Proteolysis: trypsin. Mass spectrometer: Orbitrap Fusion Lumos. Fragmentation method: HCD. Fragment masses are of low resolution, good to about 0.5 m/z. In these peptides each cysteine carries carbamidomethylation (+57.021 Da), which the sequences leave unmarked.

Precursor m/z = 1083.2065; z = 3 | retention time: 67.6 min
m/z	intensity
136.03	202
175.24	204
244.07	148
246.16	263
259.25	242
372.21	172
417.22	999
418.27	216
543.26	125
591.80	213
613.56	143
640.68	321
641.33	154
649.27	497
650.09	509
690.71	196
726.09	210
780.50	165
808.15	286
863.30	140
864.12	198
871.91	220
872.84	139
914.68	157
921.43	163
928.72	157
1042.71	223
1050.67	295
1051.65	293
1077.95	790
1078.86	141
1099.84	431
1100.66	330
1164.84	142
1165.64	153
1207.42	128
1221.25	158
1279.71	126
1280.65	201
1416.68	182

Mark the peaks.
175.24 = y1 | 246.16 = y2 | 417.22 = y4 | 921.43 = y8 | 1050.67 = y9 | 1165.64 = y10 | 1279.71 = y11 | 640.68 = y11^2 | 780.50 = b6 | 591.80 = b9^2 | 649.27 = b10^2 | 808.15 = b13^2 | 871.91 = b14^2 | 928.72 = b15^2 | 1099.84 = b18^2 | 1416.68 = b23^2 | 1280.65 = b10-NH3 | 136.03 = imm(Y) | 418.27 = y4 M+1

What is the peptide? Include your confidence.
* RFPLHEMRDDVAFQIINDELYLDGNAR (confidence 99%)

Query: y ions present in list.
y1, y2, y4, y8, y9, y10 and y11.

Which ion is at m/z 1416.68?
m/z 1416.68: b23^2, the first 23 residues (RFPLHEMRDDVAFQIINDELYLD), charge 2+.

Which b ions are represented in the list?
b6, b9, b10, b13, b14, b15, b18 and b23.